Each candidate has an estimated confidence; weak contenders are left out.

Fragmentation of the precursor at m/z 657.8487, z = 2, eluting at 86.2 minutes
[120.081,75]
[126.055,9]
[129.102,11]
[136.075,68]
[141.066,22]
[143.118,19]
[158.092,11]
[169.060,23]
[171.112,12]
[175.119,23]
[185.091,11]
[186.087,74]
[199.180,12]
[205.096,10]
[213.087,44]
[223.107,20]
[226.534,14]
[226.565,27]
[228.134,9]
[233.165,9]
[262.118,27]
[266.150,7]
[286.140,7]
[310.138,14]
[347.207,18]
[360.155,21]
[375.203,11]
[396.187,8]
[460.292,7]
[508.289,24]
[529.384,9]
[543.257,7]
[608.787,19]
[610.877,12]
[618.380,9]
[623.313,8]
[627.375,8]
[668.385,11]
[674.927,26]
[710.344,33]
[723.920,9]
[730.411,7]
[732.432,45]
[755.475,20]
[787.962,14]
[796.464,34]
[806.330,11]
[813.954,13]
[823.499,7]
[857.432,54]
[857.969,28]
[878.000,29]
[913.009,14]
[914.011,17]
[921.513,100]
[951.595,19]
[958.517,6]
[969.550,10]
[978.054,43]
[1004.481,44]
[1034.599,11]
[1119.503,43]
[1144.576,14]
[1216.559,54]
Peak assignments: 143.118: a2, 158.092: y1-NH3, 171.112: b2, 175.119: y1, 286.140: b3, 730.411: y6, 958.517: y8, 1144.576: y10
Ranked matches:
1. AVDADLIDDIVR - 60%
Observed mass: 1313.683 Da

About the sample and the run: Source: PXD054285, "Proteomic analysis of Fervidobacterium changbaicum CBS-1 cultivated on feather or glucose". The biological material was derived from Fervidobacterium changbaicum. Bead-beating protein extraction, short SDS-PAGE migration, single band excision, cysteine alkylation, trypsin digestion; Exploris 480 data-dependent acquisition, label-free spectral counting. The sample: strain: CBS-1; genome: CP026721. Protein digestion was performed with trypsin. Spectra from Orbitrap Exploris 480.